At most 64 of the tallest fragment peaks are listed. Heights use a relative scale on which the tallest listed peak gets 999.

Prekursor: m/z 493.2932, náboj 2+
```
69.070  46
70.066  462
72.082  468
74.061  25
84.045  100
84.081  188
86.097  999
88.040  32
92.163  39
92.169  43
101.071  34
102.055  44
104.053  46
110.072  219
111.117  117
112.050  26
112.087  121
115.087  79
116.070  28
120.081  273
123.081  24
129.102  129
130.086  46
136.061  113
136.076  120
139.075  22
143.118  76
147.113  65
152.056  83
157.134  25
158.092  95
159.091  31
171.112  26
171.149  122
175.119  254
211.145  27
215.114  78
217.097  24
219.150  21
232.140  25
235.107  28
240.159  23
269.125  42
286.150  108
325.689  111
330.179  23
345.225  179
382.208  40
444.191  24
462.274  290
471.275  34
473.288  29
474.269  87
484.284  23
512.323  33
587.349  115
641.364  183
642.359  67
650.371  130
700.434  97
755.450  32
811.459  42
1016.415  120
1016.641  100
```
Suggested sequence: [Formyl]-TRLLELGR [moderate, 75%]; other [very low, 25%]
Marked peaks: 86.097 = imm. L/I | 175.119 = y1 | 641.364 = b5 | 345.225 = y3 | 112.087 = imm. R-NH3 | 587.349 = y5 | 286.150 = b2 | 84.045 = imm. E-H2O | 700.434 = y6 | 158.092 = y1-NH3 | 474.269 = y4 | 215.114 = y2-NH3 | 102.055 = a1 | 811.459 = b7 | 269.125 = b2-NH3 | 382.208 = b3-NH3 | 512.323 = b4 | 74.061 = imm. T | 232.140 = y2 | 484.284 = p-H2O^2+

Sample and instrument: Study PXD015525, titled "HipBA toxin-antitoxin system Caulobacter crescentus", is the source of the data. Source organism: Caulobacter vibrioides NA1000. Sample conditions: strain: NA1000; material: cells; genotype: wild type; time: exponential phase; medium: PYE; extract: SCX fraction, IMAC phosphopeptide enrichment. Protein cleavage by trypsin. Recorded with HCD fragmentation (instrument: Q Exactive).